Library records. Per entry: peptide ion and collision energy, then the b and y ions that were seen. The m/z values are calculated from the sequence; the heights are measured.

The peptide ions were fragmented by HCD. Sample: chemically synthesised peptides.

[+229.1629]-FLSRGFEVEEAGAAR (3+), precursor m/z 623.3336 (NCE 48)
175.119 | 100 = y1
246.156 | 11 = y2
317.193 | 5 = y3
367.232 | 9 = b4^2+
374.215 | 18 = y4
377.239 | 65 = b1
395.742 | 3 = b5^2+
445.252 | 38 = y5
469.276 | 3 = b6^2+
490.323 | 41 = b2
533.798 | 37 = b7^2+
574.294 | 22 = y6
577.355 | 19 = b3
583.332 | 8 = b8^2+
647.853 | 19 = b9^2+
703.337 | 19 = y7
712.375 | 9 = b10^2+
747.893 | 2 = b11^2+
802.405 | 15 = y8
931.448 | 6 = y9
1066.588 | 5 = b7
1078.516 | 3 = y10
1135.538 | 9 = y11
1294.699 | 2 = b9

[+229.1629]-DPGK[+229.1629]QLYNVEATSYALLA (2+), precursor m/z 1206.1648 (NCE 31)
203.139 | 6 = y2
345.197 | 66 = b1
737.427 | 16 = b9^2+
801.948 | 32 = b10^2+
837.467 | 36 = b11^2+
887.991 | 28 = b12^2+
931.507 | 34 = b13^2+
984.588 | 4 = b5
1013.038 | 34 = b14^2+
1048.557 | 100 = b15^2+
1105.099 | 36 = b16^2+
1161.641 | 12 = b17^2+
1260.735 | 6 = b7

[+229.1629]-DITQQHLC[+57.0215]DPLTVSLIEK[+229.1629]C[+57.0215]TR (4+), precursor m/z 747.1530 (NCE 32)
175.119 | 16 = y1
276.167 | 3 = y2
345.197 | 12 = b1
397.231 | 11 = y4^2+
436.197 | 2 = y3
458.281 | 16 = b2
476.756 | 51 = b6^2+
518.295 | 2 = y6^2+
533.298 | 21 = b7^2+
559.329 | 18 = b3
574.837 | 3 = y7^2+
613.313 | 9 = b8^2+
618.353 | 5 = y8^2+
667.887 | 9 = y9^2+
670.827 | 47 = b9^2+
687.387 | 37 = b4
718.411 | 12 = y10^2+
724.389 | 9 = y16^3+
774.953 | 5 = y11^2+
775.895 | 6 = b11^2+
793.455 | 12 = y4
815.446 | 83 = b5
823.479 | 100 = y12^2+
880.993 | 17 = y13^2+
922.498 | 10 = y5
937.831 | 3 = b20^3+
952.505 | 11 = b6
961.008 | 39 = y14^2+
1017.550 | 20 = y15^2+
1035.582 | 8 = y6
1086.079 | 6 = y16^2+
1148.666 | 6 = y7
1235.698 | 16 = y8
1334.766 | 7 = y9
1340.647 | 3 = b9
1435.814 | 8 = y10

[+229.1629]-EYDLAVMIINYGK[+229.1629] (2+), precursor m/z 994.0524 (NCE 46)
359.213 | 35 = b1
376.276 | 10 = y1
433.297 | 12 = y2
522.276 | 10 = b2
596.361 | 6 = y3
637.303 | 100 = b3
710.403 | 4 = y4
750.387 | 29 = b4
821.424 | 40 = b5
823.488 | 2 = y5
920.493 | 14 = b6
1051.533 | 5 = b7

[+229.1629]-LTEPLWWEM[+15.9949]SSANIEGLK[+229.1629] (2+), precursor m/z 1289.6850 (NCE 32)
343.254 | 31 = b1
376.276 | 51 = y1
444.302 | 23 = b2
489.360 | 8 = y2
546.381 | 58 = y3
573.345 | 100 = b3
670.397 | 12 = b4
675.424 | 31 = y4
783.481 | 49 = b5
788.508 | 11 = y5
902.551 | 13 = y6
969.561 | 38 = b6
973.588 | 12 = y7
1003.516 | 4 = y15^2+
1060.620 | 13 = y8
1147.652 | 13 = y9
1155.640 | 15 = b7
1284.683 | 9 = b8
1294.687 | 5 = y10
1423.730 | 4 = y11
1609.809 | 3 = y12

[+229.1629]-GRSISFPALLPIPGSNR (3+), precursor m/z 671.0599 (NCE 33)
175.119 | 5 = y1
265.638 | 8 = y5^2+
265.666 | 1 = b3^2+
365.724 | 4 = b5^2+
370.706 | 2 = y7^2+
427.248 | 1 = y8^2+
433.215 | 3 = y4
439.258 | 7 = b6^2+
487.785 | 18 = b7^2+
523.303 | 58 = b8^2+
530.268 | 54 = y5
579.845 | 65 = b9^2+
636.387 | 32 = b10^2+
643.352 | 6 = y6
684.914 | 3 = b11^2+
730.441 | 2 = b5
740.405 | 100 = y7
853.489 | 14 = y8
877.509 | 7 = b6
966.573 | 6 = y9
1037.610 | 4 = y10
1045.599 | 17 = b8
1134.663 | 6 = y11
1158.683 | 15 = b9
1271.767 | 8 = b10

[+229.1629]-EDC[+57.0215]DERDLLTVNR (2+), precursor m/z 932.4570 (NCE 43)
175.119 | 100 = y1
289.162 | 22 = y2
359.213 | 35 = b1
388.230 | 17 = y3
474.240 | 69 = b2
489.278 | 20 = y4
493.791 | 10 = y8^2+
517.724 | 4 = b6^2+
558.312 | 30 = y9^2+
575.238 | 19 = b7^2+
602.362 | 19 = y5
631.780 | 5 = b8^2+
634.270 | 12 = b3
688.322 | 2 = b9^2+
695.841 | 15 = y11^2+
715.446 | 60 = y6
738.846 | 5 = b10^2+
749.297 | 71 = b4
753.354 | 4 = y12^2+
830.473 | 19 = y7
878.340 | 16 = b5
1034.441 | 4 = b6
1149.468 | 5 = b7

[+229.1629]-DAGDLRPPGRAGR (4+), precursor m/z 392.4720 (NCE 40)
175.119 | 24 = y1
230.143 | 2 = y4^2+
232.140 | 10 = y2
237.473 | 6 = y7^3+
258.654 | 4 = y5^2+
289.507 | 4 = y8^3+
303.178 | 25 = y3
307.180 | 65 = y6^2+
327.202 | 60 = y9^3+
345.197 | 47 = b1
355.706 | 100 = y7^2+
408.230 | 11 = y12^3+
416.234 | 24 = b2
429.238 | 6 = b6^2+
473.256 | 30 = b3
477.764 | 2 = b7^2+
516.300 | 25 = y5
588.283 | 81 = b4
613.353 | 16 = y6
701.367 | 4 = b5
710.406 | 5 = y7

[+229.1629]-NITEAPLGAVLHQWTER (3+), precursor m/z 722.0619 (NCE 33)
175.119 | 15 = y1
304.162 | 3 = y2
344.213 | 6 = b1
405.209 | 6 = y3
428.707 | 33 = y6^2+
457.297 | 6 = b2
485.249 | 15 = y7^2+
534.783 | 9 = y8^2+
558.345 | 6 = b3
570.301 | 6 = y9^2+
591.289 | 21 = y4
598.812 | 15 = y10^2+
687.387 | 39 = b4
703.881 | 24 = y12^2+
719.347 | 39 = y5
723.419 | 12 = b12^2+
739.399 | 6 = y13^2+
758.425 | 100 = b5
787.449 | 9 = b13^2+
856.406 | 61 = y6
968.561 | 6 = b7
969.490 | 36 = y7
1025.583 | 9 = b8
1068.558 | 12 = y8
1096.620 | 18 = b9
1139.596 | 6 = y9
1195.688 | 9 = b10
1196.617 | 21 = y10
1308.772 | 6 = b11
1406.754 | 3 = y12

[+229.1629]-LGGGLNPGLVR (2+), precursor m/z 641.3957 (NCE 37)
175.119 | 62 = y1
274.187 | 6 = y2
343.254 | 34 = b1
387.271 | 2 = y3
400.276 | 10 = b2
444.293 | 2 = y4
457.297 | 8 = b3
514.319 | 22 = b4
541.346 | 28 = y5
655.389 | 8 = y6
741.446 | 100 = b6
768.473 | 3 = y7
825.494 | 6 = y8
838.498 | 2 = b7
882.516 | 13 = y9
895.520 | 39 = b8
939.537 | 82 = y10
1008.604 | 24 = b9
1107.672 | 18 = b10

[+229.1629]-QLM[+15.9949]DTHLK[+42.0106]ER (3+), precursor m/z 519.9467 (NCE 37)
175.119 | 29 = y1
294.179 | 1 = y4^2+
304.162 | 10 = y2
358.229 | 36 = b1
362.709 | 46 = y5^2+
413.233 | 37 = y6^2+
470.746 | 3 = y7^2+
471.313 | 32 = b2
474.267 | 62 = y3
486.245 | 4 = b6^2+
587.351 | 100 = y4
618.348 | 3 = b3
692.361 | 1 = b9^2+
724.410 | 23 = y5
733.375 | 13 = b4
825.458 | 5 = y6
834.423 | 5 = b5
940.485 | 3 = y7

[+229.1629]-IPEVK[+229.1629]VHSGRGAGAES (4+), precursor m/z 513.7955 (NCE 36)
106.050 | 51 = y1
235.092 | 2 = y2
343.254 | 40 = b1
421.273 | 7 = b7^3+
450.283 | 4 = b8^3+
464.715 | 8 = y10^2+
495.277 | 4 = y13^3+
513.342 | 79 = b5^2+
521.324 | 3 = b10^3+
540.331 | 1 = b11^3+
562.876 | 66 = b6^2+
569.350 | 27 = b3
570.643 | 5 = y15^3+
583.018 | 45 = b13^3+
606.697 | 100 = b14^3+
631.405 | 4 = b7^2+
649.711 | 88 = b15^3+
668.418 | 2 = b4
674.921 | 1 = b8^2+
692.878 | 3 = y12^2+
704.332 | 8 = y8
791.364 | 22 = y9
874.023 | 1 = b13^2+
928.423 | 7 = y10
1027.492 | 1 = y11

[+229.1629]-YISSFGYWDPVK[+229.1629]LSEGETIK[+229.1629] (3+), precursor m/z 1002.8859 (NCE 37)
376.276 | 64 = y1
393.234 | 54 = b1
489.360 | 16 = y2
506.318 | 31 = b2
590.407 | 18 = y3
593.350 | 18 = b3
680.382 | 18 = b4
719.450 | 5 = y4
731.948 | 12 = y9^2+
776.472 | 16 = y5
781.482 | 5 = y10^2+
827.450 | 11 = b5
830.008 | 100 = y11^2+
884.472 | 19 = b6
887.522 | 4 = y12^2+
905.514 | 7 = y6
951.514 | 8 = b12^2+
992.546 | 20 = y7
1047.535 | 15 = b7
1105.630 | 12 = y8
1307.712 | 4 = y19^2+
1348.641 | 24 = b9

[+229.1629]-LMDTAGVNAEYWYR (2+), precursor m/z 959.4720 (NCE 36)
175.119 | 100 = y1
338.182 | 12 = y2
343.254 | 74 = b1
474.295 | 24 = b2
524.262 | 10 = y3
589.322 | 83 = b3
687.325 | 38 = y4
690.369 | 24 = b4
761.406 | 22 = b5
818.428 | 36 = b6
887.405 | 6 = y6
917.496 | 18 = b7
1001.448 | 7 = y7
1031.539 | 8 = b8
1102.576 | 7 = b9
1157.537 | 10 = y9
1228.575 | 9 = y10
1231.619 | 17 = b10
1329.622 | 26 = y11
1394.682 | 5 = b11
1444.649 | 6 = y12
1575.690 | 6 = y13